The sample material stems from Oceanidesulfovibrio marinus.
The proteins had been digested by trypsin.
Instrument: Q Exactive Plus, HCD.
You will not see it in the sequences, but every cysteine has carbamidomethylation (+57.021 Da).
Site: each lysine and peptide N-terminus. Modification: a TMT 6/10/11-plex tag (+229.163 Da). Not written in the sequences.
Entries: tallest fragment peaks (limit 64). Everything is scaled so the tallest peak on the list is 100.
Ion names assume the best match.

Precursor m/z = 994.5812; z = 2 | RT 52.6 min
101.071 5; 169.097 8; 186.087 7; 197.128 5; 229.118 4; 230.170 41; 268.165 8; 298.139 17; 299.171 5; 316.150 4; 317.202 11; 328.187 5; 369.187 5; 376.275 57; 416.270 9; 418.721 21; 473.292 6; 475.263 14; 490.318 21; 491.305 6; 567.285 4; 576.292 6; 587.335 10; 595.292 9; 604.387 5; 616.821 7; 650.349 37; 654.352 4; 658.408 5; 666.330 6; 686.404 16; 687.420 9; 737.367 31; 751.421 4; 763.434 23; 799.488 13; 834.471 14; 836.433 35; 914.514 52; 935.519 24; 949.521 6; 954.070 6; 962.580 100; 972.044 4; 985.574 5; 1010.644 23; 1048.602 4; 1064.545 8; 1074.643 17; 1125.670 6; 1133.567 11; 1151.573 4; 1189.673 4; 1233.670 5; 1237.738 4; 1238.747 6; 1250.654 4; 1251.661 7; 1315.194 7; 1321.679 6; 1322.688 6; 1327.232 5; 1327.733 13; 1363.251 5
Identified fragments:
mz,ion
962.580,precursor-CH4SO 2+
376.275,y_1
914.514,b_7
230.170,intact tag
1010.644,y_7-CH4SO
1074.643,y_7
686.404,b_5
799.488,b_6
317.202,b_1
587.335,b_4
687.420,y_4-CH4SO
416.270,b_2
1238.747,b_10 M+1
491.305,y_2
1125.670,y_8-CH4SO
473.292,b_3
658.408,a_5
328.187,internal VID
604.387,y_3
985.574,precursor-H2O 2+
1237.738,b_10
751.421,y_4
1189.673,y_8
Top candidate: SVGNVIDPLIM[Oxidation]IDK
Assignment confidence: 99%
Modified residues: oxidation on M11 | Molecular formula: C83[13C]8H156N18[15N]2O26S | Theoretical neutral mass: 1987.1429 Da | Matched intensity: 49% | Bonds covered: 11 of 13 | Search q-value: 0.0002 | Precursor neutral mass: 1987.148 Da